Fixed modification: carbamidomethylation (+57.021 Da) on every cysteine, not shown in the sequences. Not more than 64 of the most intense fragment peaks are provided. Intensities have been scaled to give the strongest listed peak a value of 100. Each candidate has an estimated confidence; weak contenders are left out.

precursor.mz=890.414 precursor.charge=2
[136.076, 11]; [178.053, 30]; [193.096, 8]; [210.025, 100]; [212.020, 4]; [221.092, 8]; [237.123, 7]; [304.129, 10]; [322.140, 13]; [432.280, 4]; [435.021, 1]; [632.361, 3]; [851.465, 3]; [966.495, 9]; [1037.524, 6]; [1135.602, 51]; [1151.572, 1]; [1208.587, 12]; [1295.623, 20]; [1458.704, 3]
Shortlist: {"GYTYSGNADYQQTALK": "secure, 99%"}
Modifications: none
Calculated monoisotopic mass: 1778.8111 Da
Intensity explained: 35%
Protein: Methyl-accepting chemotaxis protein McpQ (mcpQ, Q88D09)
Observed mass: 1778.813 Da
Assigned peaks: 136.08 -> imm Y, 193.10 -> a2, 221.09 -> b2, 304.13 -> b3-H2O, 322.14 -> b3, 432.28 -> y4, 851.47 -> y7, 966.50 -> y8, 1037.52 -> y9, 1151.57 -> y10, 1208.59 -> y11, 1295.62 -> y12, 1458.70 -> y13

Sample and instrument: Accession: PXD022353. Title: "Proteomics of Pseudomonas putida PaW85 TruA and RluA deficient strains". Taxon: Pseudomonas putida KT2440. Conditions of this sample: strain: PaW85 (KT2440 isogenic); material: whole cells; genotype: wild type; medium: M9 glucose + casamino acids; time: mid-log phase. Enzymatic digestion was performed using trypsin. Tandem mass spectra were obtained on LTQ Orbitrap XL.